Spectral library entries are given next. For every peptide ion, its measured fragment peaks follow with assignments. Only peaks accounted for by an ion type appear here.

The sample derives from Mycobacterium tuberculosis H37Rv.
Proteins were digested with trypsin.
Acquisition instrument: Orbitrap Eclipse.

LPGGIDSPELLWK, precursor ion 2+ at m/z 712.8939
BEGIN PEAKS
(129.102 | 9) <y1-H2O>
(130.086 | 6) <y1-NH3>
(147.113 | 14) <y1>
(155.081 | 9) <internal PG>
(159.091 | 23) <W immonium>
(183.149 | 20) <a2>
(211.144 | 12) <b2>
(212.103 | 15) <internal PGG>
(227.103 | 17) <internal PE>
(297.192 | 27) <a4>
(325.188 | 21) <b4>
(333.193 | 40) <y2>
(340.187 | 14) <internal PEL>
(440.215 | 21) <internal PGGID>
(446.277 | 11) <y3>
(527.247 | 7) <internal PGGIDS>
(553.298 | 6) <b6>
(559.360 | 9) <y4>
(656.352 | 100) <y12++>
(785.456 | 19) <y6>
(866.425 | 17) <b9>
(872.488 | 37) <y7>
(961.500 | 6) <b10-H2O>
(962.502 | 6) <b10-H2O isotope>
(979.510 | 26) <b10>
(987.518 | 49) <y8>
(1092.588 | 7) <b11>
(1100.603 | 10) <y9>
(1157.622 | 14) <y10>
(1214.643 | 59) <y11>
(1311.693 | 7) <y12>
END PEAKS
Assignment confidence: 99%

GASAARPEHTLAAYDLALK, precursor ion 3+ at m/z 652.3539
BEGIN PEAKS
(110.071 | 100) <H immonium>
(129.102 | 48) <y1-H2O>
(130.086 | 34) <y1-NH3>
(147.113 | 59) <y1>
(260.198 | 63) <y2>
(439.219 | 49) <b9++>
(480.736 | 56) <b10-H2O++>
(489.743 | 37) <b10++>
(546.285 | 31) <b11++>
(581.807 | 31) <b12++>
(617.321 | 30) <b13++>
(646.351 | 52) <p-H2O+++>
(740.374 | 42) <b8>
(747.359 | 43) <b15-H2O++>
(756.370 | 87) <b15++>
(839.433 | 30) <b17-H2O++>
(864.484 | 69) <y8>
(877.427 | 38) <b9>
(913.997 | 31) <y17++>
(977.563 | 31) <y9>
END PEAKS
Assignment confidence: 90%